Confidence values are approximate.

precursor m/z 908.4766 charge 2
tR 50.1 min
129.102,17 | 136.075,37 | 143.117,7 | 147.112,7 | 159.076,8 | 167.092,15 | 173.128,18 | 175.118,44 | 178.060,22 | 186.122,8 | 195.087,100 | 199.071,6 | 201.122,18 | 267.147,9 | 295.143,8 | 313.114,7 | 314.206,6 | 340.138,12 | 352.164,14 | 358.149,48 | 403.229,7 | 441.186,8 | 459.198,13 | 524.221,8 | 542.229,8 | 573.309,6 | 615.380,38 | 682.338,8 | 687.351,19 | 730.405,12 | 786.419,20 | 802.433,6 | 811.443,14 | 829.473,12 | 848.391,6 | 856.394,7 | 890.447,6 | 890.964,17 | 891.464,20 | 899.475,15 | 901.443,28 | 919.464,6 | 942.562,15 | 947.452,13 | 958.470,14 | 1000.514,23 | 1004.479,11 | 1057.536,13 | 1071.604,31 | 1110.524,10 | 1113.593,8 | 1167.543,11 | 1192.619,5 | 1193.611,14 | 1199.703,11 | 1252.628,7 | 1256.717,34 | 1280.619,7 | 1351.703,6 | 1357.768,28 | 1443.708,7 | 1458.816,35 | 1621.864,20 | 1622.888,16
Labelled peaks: imm(Y) = 136.075, internal TG = 159.076, a2 = 167.092, y1 = 175.118, internal GK = 186.122, b2 = 195.087, b3-H2O = 340.138, b3 = 358.149, y3 = 403.229, b4-H2O = 441.186, b4 = 459.198, b5-H2O = 542.229, y5 = 615.380, y6 = 730.405, y14-H2O++ = 802.433, y14++ = 811.443, y7 = 829.473, b8-H2O = 856.394, precursor-H2O++ = 899.475, y8 = 942.562, y9 = 1071.604, y10 = 1199.703, y11 = 1256.717, y12 = 1357.768, y13 = 1458.816, y14 = 1621.864
Rank 1: GHYTTGKEIVDLVLDR [0.90]
Mods: none
Chemical formula: C80H130N22O26
Precursor mass error: -7.7 ppm
Share of listed intensity explained: 57%
Order not fixed by the main ion series: G1-H2, L12-V13, L14-D15

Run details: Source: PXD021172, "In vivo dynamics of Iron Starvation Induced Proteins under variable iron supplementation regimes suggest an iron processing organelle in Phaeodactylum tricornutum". The sample material stems from Phaeodactylum tricornutum. Digestion protease: trypsin. Analysis was carried out on Q Exactive Plus.